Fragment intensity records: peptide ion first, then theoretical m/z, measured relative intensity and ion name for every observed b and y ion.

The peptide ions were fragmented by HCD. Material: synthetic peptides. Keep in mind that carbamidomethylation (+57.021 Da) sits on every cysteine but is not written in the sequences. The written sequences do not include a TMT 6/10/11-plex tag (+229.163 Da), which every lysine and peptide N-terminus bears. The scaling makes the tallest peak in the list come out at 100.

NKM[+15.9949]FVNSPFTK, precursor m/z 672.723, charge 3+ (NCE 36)
344.213	8	b1
351.239	12	b2(2+)
361.226	17	y4(2+)
376.276	28	y1
404.742	3	y5(2+)
424.757	9	b3(2+)
477.323	44	y2
498.291	21	b4(2+)
547.825	14	b5(2+)
604.847	26	b6(2+)
624.392	30	y3
648.363	16	b7(2+)
701.471	4	b2
721.445	100	y4
770.423	2	b9(2+)
808.477	32	y5
820.947	1	b10(2+)
836.978	2	y10(2+)
848.506	3	b3
922.520	41	y6
995.575	2	b4
1021.588	10	y7
1094.643	2	b5
1168.656	6	y8
1208.686	4	b6
1295.718	3	b7

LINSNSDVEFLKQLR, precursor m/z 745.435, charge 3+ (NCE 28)
175.119	24	y1
343.254	24	b1
456.338	12	b2
517.340	29	y6(2+)
631.395	100	y8(2+)
889.984	6	y13(2+)
946.526	12	y14(2+)
973.515	24	b7
1030.593	12	b14(2+)

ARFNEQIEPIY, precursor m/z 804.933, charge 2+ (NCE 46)
182.081	15	y1
295.165	12	y2
301.207	19	b1
392.218	3	y3
424.235	65	b5(2+)
457.308	17	b2
488.264	87	b6(2+)
544.806	10	b7(2+)
604.377	9	b3
609.327	11	b8(2+)
718.420	15	b4
847.462	100	b5
975.521	55	b6
1088.605	3	b7
1217.648	5	b8

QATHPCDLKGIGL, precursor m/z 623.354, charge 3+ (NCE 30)
189.123	2	y2
334.190	11	b4(2+)
358.229	3	b1
359.229	1	y4
429.266	5	b2
462.732	6	b6(2+)
520.245	16	b7(2+)
530.314	27	b3
552.818	1	y8(2+)
576.787	4	b8(2+)
601.344	100	y9(2+)
667.372	83	b4
669.874	1	y10(2+)
716.487	10	y5
755.416	3	b9(2+)
755.916	3	y12(2+)
783.927	2	b10(2+)
829.571	9	y6
840.469	1	b11(2+)
944.598	12	y7
1104.628	9	y8
1201.681	17	y9

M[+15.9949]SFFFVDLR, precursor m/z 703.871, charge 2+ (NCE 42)
175.119	23	y1
288.203	100	y2
377.206	2	b1
403.230	2	y3
464.238	1	b2
611.306	2	b3
649.367	1	y5
758.374	2	b4
796.435	1	y6
943.504	4	y7
1030.536	3	y8

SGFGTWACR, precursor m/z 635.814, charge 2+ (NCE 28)
175.119	100	y1
317.202	48	b1
335.150	10	y2
374.224	19	b2
406.187	14	y3
521.292	33	b3
578.314	19	b4
679.361	76	b5
693.314	10	y5
750.335	29	y6
865.441	57	b6
897.404	14	y7
936.478	76	b7
954.425	38	y8
1096.508	38	b8

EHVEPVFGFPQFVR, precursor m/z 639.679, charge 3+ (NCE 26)
175.119	4	y1
248.639	6	b2(2+)
274.187	2	y2
298.174	17	b3(2+)
323.687	26	y5(2+)
359.213	3	b1
362.695	87	b4(2+)
397.221	8	y6(2+)
411.221	100	b5(2+)
421.256	4	y3
460.756	74	b6(2+)
496.272	30	b2
499.266	8	y8(2+)
534.290	16	b7(2+)
548.801	3	y9(2+)
549.314	6	y4
562.801	40	b8(2+)
595.340	22	b3
597.327	58	y10(2+)
636.335	6	b9(2+)
646.367	68	y5
661.848	2	y11(2+)
724.383	94	b4
793.436	11	y6
850.457	45	y7
920.504	9	b6
997.525	56	y8
1096.594	6	y9
1124.594	3	b8
1193.647	17	y10
1271.662	3	b9
1322.689	1	y11

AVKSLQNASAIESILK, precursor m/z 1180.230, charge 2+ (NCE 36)
301.207	24	b1
376.276	100	y1
400.276	15	b2
489.360	59	y2
602.444	19	y3
679.414	24	b9(2+)
689.476	34	y4
714.932	24	b10(2+)
757.534	29	b3
771.474	14	b11(2+)
818.518	20	y5
835.996	25	b12(2+)
844.566	22	b4
879.512	22	b13(2+)
931.603	14	y6
957.650	15	b5
980.596	10	y14(2+)
992.596	15	b15(2+)
1002.640	8	y7
1030.130	19	y15(2+)
1085.708	27	b6
1089.672	24	y8
1160.709	15	y9
1199.751	29	b7
1270.788	19	b8
1274.752	24	y10
1357.820	15	b9
1428.858	15	b10
1541.942	15	b11
1670.984	14	b12